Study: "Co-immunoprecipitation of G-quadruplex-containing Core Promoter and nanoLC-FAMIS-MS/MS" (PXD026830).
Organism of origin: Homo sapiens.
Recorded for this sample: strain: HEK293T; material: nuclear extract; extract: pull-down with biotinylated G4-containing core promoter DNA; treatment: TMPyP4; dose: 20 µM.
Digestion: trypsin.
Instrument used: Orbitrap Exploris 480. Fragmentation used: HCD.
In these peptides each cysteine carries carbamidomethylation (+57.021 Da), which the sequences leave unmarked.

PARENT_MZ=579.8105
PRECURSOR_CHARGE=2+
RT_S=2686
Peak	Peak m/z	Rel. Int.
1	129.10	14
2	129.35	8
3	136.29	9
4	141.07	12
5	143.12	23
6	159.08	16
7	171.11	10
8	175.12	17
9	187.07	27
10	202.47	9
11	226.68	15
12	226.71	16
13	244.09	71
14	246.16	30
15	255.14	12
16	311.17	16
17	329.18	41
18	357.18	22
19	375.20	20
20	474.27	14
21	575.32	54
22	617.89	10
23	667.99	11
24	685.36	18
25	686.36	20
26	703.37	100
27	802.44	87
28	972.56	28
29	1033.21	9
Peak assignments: 143.12 (int. GL-CO), 159.08 (a2), 171.11 (int. GL), 175.12 (y1), 187.07 (b2), 244.09 (b3), 246.16 (y2), 329.18 (a4), 357.18 (b4), 375.20 (y3), 474.27 (y4), 575.32 (y5), 685.36 (b7), 703.37 (y6), 802.44 (y7), 972.56 (y9)
What it could be:
#1 GEGLVQTVEAR (confidence 99%)
Formula: C48H83N15O18
Bonds covered: 9 of 10
Protein match: Nucleolar protein 6 (NOL6, Q9H6R4)
Organism: Homo sapiens
Neutral mass: 1157.606 Da
Order not shown by the fragments: G1-E2